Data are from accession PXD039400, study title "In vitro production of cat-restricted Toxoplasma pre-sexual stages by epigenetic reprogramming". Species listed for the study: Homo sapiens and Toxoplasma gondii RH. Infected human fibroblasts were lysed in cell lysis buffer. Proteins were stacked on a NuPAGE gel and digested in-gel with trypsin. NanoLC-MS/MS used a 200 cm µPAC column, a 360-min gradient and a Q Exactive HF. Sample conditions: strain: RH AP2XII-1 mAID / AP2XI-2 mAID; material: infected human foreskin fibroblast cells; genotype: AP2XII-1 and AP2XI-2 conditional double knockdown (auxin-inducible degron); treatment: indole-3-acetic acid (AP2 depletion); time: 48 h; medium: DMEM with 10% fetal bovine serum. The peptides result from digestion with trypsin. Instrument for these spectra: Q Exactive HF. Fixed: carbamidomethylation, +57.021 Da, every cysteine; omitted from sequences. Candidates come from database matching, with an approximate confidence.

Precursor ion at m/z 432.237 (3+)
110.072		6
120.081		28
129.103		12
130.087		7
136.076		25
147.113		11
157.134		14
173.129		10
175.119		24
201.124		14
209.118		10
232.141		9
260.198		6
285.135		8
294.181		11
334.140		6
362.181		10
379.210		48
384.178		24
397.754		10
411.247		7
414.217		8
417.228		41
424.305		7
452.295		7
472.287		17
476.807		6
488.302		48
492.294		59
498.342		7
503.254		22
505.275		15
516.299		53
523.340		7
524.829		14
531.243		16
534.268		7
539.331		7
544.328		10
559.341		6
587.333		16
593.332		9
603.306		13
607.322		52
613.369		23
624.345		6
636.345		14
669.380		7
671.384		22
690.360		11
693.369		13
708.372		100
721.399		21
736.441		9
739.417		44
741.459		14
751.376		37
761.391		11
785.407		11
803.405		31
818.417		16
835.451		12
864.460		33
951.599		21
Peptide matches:
1. RIM(+15.99)VATDLFGR (confidence 0.99)
Calculated monoisotopic mass: 1293.6863 Da | Protein match: RNA helicase (BN1205_037430, B9Q0C6) | Residues: 347-357 | Measured neutral mass: 1293.689 Da
Peak labels: {"y6": 708.372, "y4": 492.294, "b4": 516.299, "y5": 607.322, "a4": 488.302, "y3": 379.210, "b7-CH4SO": 739.417, "b3": 417.228, "b7": 803.405, "F immonium": 120.081, "y1": 175.119, "b5": 587.333, "b7-H2O": 785.407, "y6-H2O": 690.360, "y7-H2O": 761.391, "b3^2": 209.118, "y3-NH3": 362.181, "y2": 232.141, "b5-CH4SO": 523.340, "a5": 559.341}
Likely interfering peptide: M(+15.99)TPPIKDLLPR (3+), giving y4 498.342, y5 613.369, y6 741.459, y8 951.599